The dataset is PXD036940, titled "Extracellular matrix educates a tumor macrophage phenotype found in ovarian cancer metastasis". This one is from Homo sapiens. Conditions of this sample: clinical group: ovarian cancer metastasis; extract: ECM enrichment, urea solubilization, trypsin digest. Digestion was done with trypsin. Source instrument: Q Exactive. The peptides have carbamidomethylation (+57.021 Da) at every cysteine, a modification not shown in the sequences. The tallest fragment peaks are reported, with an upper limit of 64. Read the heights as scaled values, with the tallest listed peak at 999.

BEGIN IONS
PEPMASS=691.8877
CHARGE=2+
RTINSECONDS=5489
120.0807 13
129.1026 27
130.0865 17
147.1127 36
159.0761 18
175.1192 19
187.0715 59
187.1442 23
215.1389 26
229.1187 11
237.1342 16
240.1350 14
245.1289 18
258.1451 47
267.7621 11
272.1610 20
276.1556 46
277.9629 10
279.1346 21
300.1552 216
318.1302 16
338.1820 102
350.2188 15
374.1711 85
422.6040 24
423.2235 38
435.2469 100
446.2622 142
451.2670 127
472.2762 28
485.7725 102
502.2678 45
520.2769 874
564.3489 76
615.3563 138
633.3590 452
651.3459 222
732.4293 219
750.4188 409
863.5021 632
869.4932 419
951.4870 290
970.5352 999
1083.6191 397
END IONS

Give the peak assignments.
- imm(F), 120.0807
- y1-H2O, 129.1026
- y1-NH3, 130.0865
- y1, 147.1127
- a2, 159.0761
- b2, 187.0715
- int. IT-CO, 187.1442
- int. IT, 215.1389
- int. HV, 237.1342
- int. PF, 245.1289
- y2-H2O, 258.1451
- a3, 272.1610
- y2, 276.1556
- b3, 300.1552
- int. THV, 338.1820
- int. HVL, 350.2188
- int. PFE, 374.1711
- y3, 423.2235
- y7(2+), 435.2469
- int. ITHV, 451.2670
- y8(2+), 485.7725
- y4-H2O, 502.2678
- y4, 520.2769
- y5-H2O, 615.3563
- y5, 633.3590
- b6, 651.3459
- y6, 732.4293
- b7, 750.4188
- b8, 863.5021
- y7, 869.4932
- y8, 970.5352
- y9, 1083.6191

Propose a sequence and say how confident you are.
DALITHVLPFEK
ID confidence: 0.99

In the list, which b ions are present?
b2, b3, b6, b7 and b8.